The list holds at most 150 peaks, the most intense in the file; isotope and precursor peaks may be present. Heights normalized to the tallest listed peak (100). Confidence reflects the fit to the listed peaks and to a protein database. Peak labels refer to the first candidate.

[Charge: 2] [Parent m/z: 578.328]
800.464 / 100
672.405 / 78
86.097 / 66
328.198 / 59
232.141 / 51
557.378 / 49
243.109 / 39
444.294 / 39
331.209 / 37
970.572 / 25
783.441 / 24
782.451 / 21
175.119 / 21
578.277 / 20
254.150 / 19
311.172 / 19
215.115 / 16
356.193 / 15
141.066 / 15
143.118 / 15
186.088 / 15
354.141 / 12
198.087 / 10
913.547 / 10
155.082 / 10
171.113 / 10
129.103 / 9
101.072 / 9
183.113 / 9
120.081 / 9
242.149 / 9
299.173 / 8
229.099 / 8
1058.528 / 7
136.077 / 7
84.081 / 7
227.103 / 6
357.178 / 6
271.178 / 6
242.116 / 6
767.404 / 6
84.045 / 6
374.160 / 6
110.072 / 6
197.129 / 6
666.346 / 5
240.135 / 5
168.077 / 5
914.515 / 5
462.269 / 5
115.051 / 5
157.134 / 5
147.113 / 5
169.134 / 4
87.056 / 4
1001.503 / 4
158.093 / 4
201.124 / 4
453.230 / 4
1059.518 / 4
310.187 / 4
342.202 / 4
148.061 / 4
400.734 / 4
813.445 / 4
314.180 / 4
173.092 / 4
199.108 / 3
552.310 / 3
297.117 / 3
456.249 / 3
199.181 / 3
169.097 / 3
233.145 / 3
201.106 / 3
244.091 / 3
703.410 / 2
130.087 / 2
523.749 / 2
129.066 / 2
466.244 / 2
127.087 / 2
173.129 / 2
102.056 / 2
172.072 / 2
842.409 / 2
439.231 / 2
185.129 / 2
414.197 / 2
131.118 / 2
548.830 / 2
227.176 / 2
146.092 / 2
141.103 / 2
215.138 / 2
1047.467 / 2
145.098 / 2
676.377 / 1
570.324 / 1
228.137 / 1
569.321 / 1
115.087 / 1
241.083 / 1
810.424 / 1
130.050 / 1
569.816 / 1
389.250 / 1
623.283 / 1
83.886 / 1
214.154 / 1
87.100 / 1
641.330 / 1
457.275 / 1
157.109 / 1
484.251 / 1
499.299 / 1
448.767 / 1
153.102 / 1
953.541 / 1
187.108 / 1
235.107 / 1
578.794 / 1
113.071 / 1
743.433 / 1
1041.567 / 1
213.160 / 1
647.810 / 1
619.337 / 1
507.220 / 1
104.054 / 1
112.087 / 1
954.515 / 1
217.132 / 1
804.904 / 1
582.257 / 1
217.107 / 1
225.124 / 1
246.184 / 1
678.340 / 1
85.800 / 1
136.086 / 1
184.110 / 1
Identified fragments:
175.119: y1 +R
232.141: y2 +G
331.209: y3 +V
444.294: y4 +L
557.378: y5 +L
672.405: y6 +D
800.464: y7 +Q
400.734: y7^2
913.547: y8 +L
457.275: y8^2
970.572: y9 +G
115.051: b2 +GG
186.088: b3 +A
243.109: b4 +G
356.193: b5 +L
484.251: b6 +Q
157.109: y1-H2O
215.115: y2-NH3
314.180: y3-NH3
782.451: y7-H2O
783.441: y7-NH3
448.767: y8-NH3^2
953.541: y9-NH3
168.077: b3-H2O
466.244: b6-H2O
582.257: b7-NH3
87.056: a2
158.093: a3
328.198: a5
569.321: parent-H2O^2
569.816: parent-NH3^2
129.066: internal GA
143.118: internal GL-CO
171.113: internal GL
199.181: internal LL-CO
213.160: internal LV
214.154: internal LQ-CO
227.176: internal LL
242.149: internal LQ
244.091: internal QD
299.173: internal GLQ
342.202: internal DLL
357.178: internal LQD
414.197: internal GLQD
84.045: immonium Q-NH3
86.097: immonium L/I
101.072: immonium Q
112.087: immonium R-NH3
87.100: immonium L/I 13C
233.145: y2 13C
Best hit: GGAGLQDLLVGR
Match probability: 99%
PTMs: none
Share of listed intensity explained: 69%
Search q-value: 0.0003
Protein match: PRO22 (pro22, A0A8S8ZZ05)
Position in protein: 524-535
Species: Sordaria macrospora
Neutral mass: 1154.641 Da
Residues the ladder does not order: none

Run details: Taxon: Sordaria macrospora. Sample conditions: material: mycelium; medium: Sordaria Westergaard's medium with 50 nM biotin and 40 mg/L arginine; time: 4 days growth; treatment: biotin boost 10 µM, 30 min; extract: biotin affinity purification (Strep-Tactin). Proteins were proteolysed with trypsin. The peptides were measured on Q Exactive HF. Processing: isotope clusters collapsed and converted to charge 1; other peaks left as measured.